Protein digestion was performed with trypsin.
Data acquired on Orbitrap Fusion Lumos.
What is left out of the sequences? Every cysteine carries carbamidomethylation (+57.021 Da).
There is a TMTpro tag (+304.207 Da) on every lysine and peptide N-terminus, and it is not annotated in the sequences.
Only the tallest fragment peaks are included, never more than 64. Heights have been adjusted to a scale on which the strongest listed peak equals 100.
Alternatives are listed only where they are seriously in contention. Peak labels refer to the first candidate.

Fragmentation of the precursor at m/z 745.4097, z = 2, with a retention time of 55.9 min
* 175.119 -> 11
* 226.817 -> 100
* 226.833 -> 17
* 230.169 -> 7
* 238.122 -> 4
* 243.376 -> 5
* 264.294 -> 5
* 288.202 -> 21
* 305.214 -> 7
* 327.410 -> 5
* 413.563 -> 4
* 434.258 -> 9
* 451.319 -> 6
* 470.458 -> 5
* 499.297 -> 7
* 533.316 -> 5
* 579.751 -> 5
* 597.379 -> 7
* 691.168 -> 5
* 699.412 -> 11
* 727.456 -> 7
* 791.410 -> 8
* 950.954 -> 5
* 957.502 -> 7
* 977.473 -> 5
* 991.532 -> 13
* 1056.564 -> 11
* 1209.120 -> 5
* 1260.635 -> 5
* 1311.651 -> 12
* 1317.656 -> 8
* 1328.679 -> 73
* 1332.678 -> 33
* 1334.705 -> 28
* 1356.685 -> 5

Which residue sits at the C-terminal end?
The residue is arginine (R).

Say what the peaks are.
175.12 [y1 +R], 288.20 [y2 +L], 499.30 [y4 +PN], 699.41 [y6 +IS], 957.50 [y8 +Q(+0.98)E], 1056.56 [y9 +V], 434.26 [b1 +E], 791.41 [b4 +VQ(+0.98)E], 991.53 [b6 +IS], 305.21 [intact tag]

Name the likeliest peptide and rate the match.
EVQ(+0.98)EISPNLR
ID confidence: very likely

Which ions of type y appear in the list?
y1, y2, y4, y6, y8 and y9.